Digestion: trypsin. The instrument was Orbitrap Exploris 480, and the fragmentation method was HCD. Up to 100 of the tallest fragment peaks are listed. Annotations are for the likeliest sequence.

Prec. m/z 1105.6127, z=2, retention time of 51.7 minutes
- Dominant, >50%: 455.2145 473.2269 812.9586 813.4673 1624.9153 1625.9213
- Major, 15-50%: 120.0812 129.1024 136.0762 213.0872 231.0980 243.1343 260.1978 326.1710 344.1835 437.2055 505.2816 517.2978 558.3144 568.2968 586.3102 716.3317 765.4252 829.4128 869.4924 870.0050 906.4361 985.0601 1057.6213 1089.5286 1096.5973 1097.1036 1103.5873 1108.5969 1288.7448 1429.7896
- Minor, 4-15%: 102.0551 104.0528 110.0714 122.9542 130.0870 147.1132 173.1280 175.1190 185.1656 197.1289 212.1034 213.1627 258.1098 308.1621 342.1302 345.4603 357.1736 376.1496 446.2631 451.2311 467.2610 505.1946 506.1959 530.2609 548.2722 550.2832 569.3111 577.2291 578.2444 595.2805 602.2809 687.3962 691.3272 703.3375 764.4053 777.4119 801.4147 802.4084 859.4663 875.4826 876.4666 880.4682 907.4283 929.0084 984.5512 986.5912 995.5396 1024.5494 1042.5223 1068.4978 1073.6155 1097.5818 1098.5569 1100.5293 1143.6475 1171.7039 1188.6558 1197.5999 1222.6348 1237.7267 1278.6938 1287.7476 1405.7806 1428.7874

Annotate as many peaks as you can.
a1+ (102.0551); y1-H2O+ (129.1024); y1-NH3+ (130.0870); y1+ (147.1132); b2+ (243.1343); int AGE (258.1098); y2+ (260.1978); b3-H2O+ (326.1710); b3+ (344.1835); y4+ (446.2631); b4-H2O+ (455.2145); b4+ (473.2269); y5+ (517.2978); a5+ (558.3144); b5-H2O+ (568.2968); b5+ (586.3102); y15++ (812.9586); y15++ 13C (813.4673); y16++ (869.4924); y18++ (984.5512); y18++ 13C (985.0601); y9+ (986.5912); y10+ (1057.6213); prec-H2O++ (1096.5973); prec-NH3++ (1097.1036); y13+ (1428.7874); y13+ 13C (1429.7896); y15+ (1624.9153); y15+ 13C (1625.9213)

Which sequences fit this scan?
ELTELPVEELAEKVIAGEIK (near certain)

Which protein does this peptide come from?
Large ribosomal subunit protein uL30 (rpl30, Q6LXD2, Methanococcus maripaludis), residues 86 to 105.